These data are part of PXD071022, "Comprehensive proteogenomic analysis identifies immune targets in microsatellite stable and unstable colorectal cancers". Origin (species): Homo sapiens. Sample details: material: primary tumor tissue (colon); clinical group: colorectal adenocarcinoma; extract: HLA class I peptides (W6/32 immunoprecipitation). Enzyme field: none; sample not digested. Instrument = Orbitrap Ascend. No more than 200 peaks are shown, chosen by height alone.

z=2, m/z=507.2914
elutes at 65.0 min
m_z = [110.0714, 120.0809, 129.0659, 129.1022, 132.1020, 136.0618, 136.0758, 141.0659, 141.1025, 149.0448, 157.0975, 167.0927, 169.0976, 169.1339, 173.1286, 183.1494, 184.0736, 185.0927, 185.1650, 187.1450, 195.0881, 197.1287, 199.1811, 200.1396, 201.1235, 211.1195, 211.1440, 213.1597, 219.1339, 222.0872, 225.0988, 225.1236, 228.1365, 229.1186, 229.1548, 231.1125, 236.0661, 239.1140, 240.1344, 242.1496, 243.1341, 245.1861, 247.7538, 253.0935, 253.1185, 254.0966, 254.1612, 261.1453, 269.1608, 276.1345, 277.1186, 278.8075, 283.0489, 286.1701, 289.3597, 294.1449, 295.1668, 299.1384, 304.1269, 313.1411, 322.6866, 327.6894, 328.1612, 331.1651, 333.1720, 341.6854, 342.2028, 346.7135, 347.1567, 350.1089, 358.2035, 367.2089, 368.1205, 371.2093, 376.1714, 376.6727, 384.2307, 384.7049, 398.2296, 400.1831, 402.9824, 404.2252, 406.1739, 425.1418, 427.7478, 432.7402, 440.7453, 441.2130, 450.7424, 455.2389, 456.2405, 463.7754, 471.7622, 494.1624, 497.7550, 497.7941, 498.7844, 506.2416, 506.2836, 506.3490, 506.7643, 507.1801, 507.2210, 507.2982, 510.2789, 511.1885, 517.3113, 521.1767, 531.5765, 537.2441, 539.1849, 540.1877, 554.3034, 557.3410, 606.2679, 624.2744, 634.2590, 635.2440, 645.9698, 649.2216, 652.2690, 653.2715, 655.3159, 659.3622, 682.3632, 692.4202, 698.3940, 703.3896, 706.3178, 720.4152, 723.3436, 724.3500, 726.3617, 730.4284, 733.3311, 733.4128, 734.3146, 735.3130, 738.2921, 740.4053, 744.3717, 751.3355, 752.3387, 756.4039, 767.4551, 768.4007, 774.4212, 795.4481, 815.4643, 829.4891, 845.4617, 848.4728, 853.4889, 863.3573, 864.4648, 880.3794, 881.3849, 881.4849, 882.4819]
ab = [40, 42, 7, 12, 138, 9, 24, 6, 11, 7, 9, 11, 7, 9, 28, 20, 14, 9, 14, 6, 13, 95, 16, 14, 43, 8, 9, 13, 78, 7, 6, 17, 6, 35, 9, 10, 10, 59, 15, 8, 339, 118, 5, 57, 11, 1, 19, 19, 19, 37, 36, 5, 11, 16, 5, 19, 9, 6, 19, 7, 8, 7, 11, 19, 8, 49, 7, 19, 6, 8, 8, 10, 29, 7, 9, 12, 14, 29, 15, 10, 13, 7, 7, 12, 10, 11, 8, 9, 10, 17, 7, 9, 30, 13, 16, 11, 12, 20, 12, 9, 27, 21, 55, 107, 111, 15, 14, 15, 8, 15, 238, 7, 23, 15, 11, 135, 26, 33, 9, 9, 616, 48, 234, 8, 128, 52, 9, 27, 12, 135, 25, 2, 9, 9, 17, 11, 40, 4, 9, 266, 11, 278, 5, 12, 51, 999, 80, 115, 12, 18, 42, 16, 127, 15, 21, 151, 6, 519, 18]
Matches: {"SPNRVQISL": "90%"}
Calculated mass: 1012.5665 Da
Precursor error: +1.7 ppm
Share of listed intensity explained: 10%
Backbone bonds with an ion: 8 of 8
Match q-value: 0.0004
Source protein: Collagen alpha-1(XII) chain (COL12A1, Q99715)
Taxon: Homo sapiens
Ion assignments: y1 at 132.1020 | y2 at 219.1339 | y7 at 829.4891 | y8²⁺ at 463.7754 | b2 at 185.0927 | b3 at 299.1384 | b4 at 455.2389 | b5 at 554.3034 | b6 at 682.3632 | b6²⁺ at 341.6854 | b7 at 795.4481 | b7²⁺ at 398.2296 | y2-H2O at 201.1235 | b6-NH3²⁺ at 333.1720 | b8-H2O at 864.4648 | b8-H2O²⁺ at 432.7402 | a2 at 157.0975 | a7 at 767.4551 | b4 M+1 at 456.2405
Apparently also in the isolation window: DHDGNIVEL (2+), giving b2 at 253.0935 | y2 at 261.1453 | b3 at 368.1205 | b4 at 425.1418 | b5 at 539.1849 | b6 at 652.2690 | b7 at 751.3355 | b8 at 880.3794